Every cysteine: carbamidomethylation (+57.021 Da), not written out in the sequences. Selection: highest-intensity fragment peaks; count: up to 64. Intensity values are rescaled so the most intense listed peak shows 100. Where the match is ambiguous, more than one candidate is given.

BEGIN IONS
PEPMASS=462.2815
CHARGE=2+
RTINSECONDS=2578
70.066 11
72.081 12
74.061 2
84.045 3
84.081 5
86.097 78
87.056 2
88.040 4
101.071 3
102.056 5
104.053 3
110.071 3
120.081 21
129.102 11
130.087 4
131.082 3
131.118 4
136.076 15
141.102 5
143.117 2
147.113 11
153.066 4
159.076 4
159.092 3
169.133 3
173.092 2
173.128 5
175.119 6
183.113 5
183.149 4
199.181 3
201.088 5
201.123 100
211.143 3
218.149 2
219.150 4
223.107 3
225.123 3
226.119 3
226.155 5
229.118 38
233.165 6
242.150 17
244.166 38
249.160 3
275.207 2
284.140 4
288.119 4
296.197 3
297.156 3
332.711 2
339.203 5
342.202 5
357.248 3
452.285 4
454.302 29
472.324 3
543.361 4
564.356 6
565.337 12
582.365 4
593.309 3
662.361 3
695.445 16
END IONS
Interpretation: DLLQPLPK
Chance of being right: 0.99
Modifications: none; Formula: C43H74N10O12; Precursor mass error: -0.3 ppm; Matched intensity: 70%; Cleavages seen: 6 of 7; Stretches of unproven order: D1-L2
Peak assignments: y1+ +K = 147.113, y2+ +P = 244.166, y3+ +L = 357.248, y4+ +P = 454.302, y5+ +Q = 582.365, y6+ +L = 695.445, b2+ +DL = 229.118, b3+ +L = 342.202, y1-H2O+ = 129.102, y1-NH3+ = 130.087, y2-H2O+ = 226.155, y5-NH3+ = 565.337, a1+ = 88.040, a2+ = 201.123, internal-PL-CO = 183.149, internal-PL = 211.143, internal-QP = 226.119, internal-LQ = 242.150, internal-LQP = 339.203, internal-LLQP = 452.285, immonium P = 70.066, immonium Q-NH3 = 84.045, immonium K-NH3 = 84.081, immonium L/I = 86.097, immonium Q = 101.071

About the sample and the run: The sample originates from Psylliodes chrysocephalus. Sample details: material: whole body, adult females (pool of 4). Enzyme used for proteolysis: trypsin. Instrument = Q Exactive; fragmentation = HCD.